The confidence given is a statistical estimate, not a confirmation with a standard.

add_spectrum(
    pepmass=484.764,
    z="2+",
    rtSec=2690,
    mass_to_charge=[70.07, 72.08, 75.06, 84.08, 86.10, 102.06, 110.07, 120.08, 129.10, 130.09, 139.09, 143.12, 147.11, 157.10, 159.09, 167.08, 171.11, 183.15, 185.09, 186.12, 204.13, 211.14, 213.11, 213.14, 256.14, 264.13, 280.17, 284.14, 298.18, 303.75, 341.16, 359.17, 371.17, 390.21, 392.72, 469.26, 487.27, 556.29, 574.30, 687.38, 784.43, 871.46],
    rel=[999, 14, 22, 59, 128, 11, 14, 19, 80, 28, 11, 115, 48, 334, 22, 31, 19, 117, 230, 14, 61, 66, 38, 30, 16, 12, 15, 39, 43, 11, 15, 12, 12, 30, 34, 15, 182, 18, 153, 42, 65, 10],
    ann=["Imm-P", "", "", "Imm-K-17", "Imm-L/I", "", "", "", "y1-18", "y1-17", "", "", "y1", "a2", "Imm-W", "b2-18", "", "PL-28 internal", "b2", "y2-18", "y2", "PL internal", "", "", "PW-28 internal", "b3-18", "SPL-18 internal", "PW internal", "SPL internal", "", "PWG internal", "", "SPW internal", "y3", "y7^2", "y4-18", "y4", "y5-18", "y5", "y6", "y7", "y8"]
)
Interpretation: PSPLSPWGK
Probability: 0.99
Modifications: none
Chemical formula: C46H69N11O12
Share of listed intensity explained: 90%
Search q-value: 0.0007
Protein match: Large ribosomal subunit protein uL2 (rplB, A0A3F3HFL8)
Observed mass: 967.513 Da
Residues the ladder does not order: none

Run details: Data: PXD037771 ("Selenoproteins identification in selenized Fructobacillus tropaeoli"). This sample is of Fructobacillus tropaeoli origin. Experimental condition: strain: CRL 2034; material: cell-free extract; medium: MRSf; time: 24 h growth; extract: size-exclusion chromatography selenium peak fraction, trypsin digest. The protease here was trypsin. The peptide ions were fragmented by HCD; the mass spectrometer was Q Exactive HF.